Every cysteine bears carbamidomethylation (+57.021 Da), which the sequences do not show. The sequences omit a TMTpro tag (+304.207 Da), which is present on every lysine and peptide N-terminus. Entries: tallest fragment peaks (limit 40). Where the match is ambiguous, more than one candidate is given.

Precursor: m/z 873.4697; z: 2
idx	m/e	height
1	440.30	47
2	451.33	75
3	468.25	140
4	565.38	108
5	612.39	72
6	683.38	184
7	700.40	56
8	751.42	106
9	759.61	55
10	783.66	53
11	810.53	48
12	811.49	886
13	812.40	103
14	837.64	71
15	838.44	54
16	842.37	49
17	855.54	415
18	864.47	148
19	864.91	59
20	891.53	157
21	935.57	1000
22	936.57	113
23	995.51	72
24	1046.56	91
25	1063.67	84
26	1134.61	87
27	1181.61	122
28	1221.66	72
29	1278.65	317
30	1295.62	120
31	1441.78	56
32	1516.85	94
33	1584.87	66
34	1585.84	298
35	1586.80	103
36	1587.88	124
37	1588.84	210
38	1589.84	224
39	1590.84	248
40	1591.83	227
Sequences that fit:
  YGSAQPSGENK [0.99]
Theoretical neutral mass: 1744.9241 Da
Bond coverage: 8 of 10
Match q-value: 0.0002
Assignments:
* 935.57 = y6
* 811.49 = b5
* 1278.65 = y10
* 683.38 = b4
* 891.53 = b6-NH3
* 864.47 = precursor-H2O++
* 468.25 = b1
* 1181.61 = b9
* 1295.62 = b10
* 936.57 = y6 M+1
* 565.38 = y2
* 751.42 = y4
* 812.40 = b5 M+1
* 1046.56 = y7-NH3
* 1134.61 = y8
* 1063.67 = y7
* 451.33 = y1
* 995.51 = b7
* 1221.66 = y9
* 612.39 = b3
* 440.30 = a1

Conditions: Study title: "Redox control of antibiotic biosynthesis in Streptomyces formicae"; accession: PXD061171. The origin of the sample is Streptomyces formicae. Sample details: material: whole-cell biomass; medium: SFM agar; time: 5 days growth. Proteins were cut into peptides with trypsin. Instrument = Orbitrap Eclipse; fragmentation = CID. The fragment scans are low resolution (about ±0.5 m/z).